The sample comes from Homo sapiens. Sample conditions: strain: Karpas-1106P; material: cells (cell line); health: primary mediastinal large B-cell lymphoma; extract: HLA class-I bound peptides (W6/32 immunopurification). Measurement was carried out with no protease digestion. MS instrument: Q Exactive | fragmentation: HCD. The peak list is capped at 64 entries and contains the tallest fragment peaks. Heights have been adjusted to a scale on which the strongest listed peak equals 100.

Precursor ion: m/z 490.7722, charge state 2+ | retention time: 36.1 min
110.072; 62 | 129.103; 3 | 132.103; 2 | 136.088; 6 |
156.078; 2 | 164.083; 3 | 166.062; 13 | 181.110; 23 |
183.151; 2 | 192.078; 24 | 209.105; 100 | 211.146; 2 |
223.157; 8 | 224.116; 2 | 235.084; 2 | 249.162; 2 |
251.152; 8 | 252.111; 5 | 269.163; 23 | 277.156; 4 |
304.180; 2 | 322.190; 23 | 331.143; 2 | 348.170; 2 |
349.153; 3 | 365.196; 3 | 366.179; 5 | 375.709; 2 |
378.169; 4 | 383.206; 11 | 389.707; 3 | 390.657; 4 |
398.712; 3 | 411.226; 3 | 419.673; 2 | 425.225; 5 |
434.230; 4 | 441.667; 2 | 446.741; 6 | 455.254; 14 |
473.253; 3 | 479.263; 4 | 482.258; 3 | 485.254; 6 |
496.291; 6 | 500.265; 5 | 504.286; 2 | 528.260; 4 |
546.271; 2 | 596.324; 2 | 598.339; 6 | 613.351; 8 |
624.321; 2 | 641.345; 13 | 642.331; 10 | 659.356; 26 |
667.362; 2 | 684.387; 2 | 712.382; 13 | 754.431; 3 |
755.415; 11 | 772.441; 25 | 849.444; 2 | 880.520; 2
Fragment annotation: 132.10 (y1 +I); 269.16 (y2 +H); 383.21 (y3 +N); 496.29 (y4 +L); 659.36 (y5 +Y); 772.44 (y6 +I); 455.25 (y7 2+ +H); 209.11 (b2 +AH); 322.19 (b3 +I); 485.25 (b4 +Y); 598.34 (b5 +L); 712.38 (b6 +N); 849.44 (b7 +H); 425.23 (b7 2+); 251.15 (y2-H2O); 365.20 (y3-H2O); 366.18 (y3-NH3); 479.26 (y4-NH3); 642.33 (y5-NH3); 755.42 (y6-NH3); 446.74 (y7-NH3 2+); 304.18 (b3-H2O); 181.11 (a2); 684.39 (a6); 482.26 (p-NH3 2+); 224.12 (internal NH-CO); 249.16 (internal IY-CO); 252.11 (internal NH); 277.16 (internal IY); 504.29 (internal IYLN); 528.26 (internal YLNH); 110.07 (immonium H)
Peptide: AHIYLNHI 99%
Modifications: none; Calculated monoisotopic mass: 979.5240 Da; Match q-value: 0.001; Protein: Thymidylate synthase (TYMS, P04818); Protein's organism: Homo sapiens; Measured neutral mass: 979.530 Da; Order not fixed by the main ion series: none